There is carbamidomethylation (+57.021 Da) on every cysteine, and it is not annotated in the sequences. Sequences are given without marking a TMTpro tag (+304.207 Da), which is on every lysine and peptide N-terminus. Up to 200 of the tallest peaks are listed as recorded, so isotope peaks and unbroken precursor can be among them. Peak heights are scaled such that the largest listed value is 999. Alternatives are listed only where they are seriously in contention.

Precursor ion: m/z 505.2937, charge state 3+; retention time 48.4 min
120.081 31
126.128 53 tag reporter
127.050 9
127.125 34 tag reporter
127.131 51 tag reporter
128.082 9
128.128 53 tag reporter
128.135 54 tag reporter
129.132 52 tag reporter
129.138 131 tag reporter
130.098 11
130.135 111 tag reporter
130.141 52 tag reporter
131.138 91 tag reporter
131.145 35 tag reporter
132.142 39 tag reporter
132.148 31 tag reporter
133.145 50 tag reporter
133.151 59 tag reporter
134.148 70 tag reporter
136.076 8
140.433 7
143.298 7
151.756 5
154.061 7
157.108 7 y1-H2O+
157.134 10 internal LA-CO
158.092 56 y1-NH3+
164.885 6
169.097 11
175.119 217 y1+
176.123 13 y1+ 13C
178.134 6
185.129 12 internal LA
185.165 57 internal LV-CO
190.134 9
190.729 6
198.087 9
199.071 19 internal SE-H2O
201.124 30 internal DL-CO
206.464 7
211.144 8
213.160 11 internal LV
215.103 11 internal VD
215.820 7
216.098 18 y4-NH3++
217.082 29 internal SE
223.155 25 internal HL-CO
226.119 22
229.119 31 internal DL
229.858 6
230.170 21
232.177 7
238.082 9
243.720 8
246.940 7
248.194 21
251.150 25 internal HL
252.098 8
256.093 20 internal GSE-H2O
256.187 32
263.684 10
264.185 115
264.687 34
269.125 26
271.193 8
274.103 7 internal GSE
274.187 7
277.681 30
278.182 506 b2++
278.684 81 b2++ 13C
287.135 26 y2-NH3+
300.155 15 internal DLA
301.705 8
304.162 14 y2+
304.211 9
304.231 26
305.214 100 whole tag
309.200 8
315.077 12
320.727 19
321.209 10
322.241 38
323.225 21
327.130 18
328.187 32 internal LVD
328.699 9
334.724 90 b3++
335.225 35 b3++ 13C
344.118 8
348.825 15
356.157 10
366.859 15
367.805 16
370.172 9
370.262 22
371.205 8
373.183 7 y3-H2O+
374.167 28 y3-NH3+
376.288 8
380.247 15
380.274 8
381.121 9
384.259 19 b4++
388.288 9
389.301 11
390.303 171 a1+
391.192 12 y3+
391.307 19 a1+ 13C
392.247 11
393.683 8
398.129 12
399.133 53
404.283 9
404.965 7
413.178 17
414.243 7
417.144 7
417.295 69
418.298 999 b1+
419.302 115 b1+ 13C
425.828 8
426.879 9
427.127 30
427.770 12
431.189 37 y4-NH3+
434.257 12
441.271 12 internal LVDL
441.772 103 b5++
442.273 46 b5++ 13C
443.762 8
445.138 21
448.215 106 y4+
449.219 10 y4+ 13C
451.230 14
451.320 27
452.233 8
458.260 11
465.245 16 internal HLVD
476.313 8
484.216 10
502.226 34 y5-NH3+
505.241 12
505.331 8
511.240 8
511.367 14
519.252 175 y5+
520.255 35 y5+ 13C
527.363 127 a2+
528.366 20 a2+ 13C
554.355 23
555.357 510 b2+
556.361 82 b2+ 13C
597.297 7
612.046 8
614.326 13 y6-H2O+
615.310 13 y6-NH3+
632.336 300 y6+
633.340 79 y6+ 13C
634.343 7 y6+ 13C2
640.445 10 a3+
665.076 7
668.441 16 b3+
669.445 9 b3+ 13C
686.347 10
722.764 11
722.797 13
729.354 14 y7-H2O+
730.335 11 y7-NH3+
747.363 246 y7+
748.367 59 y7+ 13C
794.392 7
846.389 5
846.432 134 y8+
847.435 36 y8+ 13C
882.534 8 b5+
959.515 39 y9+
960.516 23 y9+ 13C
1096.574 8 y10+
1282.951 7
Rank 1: LHLVDLAGSER
Probability: 85%
Close rivals: IHLVDLAGSER (10%)
The sequence fits with Ile and with Leu.
Modifications: only the fixed ones; Molecular formula: C60[13C]7H113N17[15N]2O20; Error: +0.5 ppm; Matched intensity: 82%; Backbone bonds with an ion: 10 of 10; Order not shown by the fragments: none

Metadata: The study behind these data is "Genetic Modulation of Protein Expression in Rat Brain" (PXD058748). Origin (species): Rattus norvegicus. The sample: material: whole brain. Proteins were cut into peptides with trypsin. Setup: Orbitrap Fusion, HCD.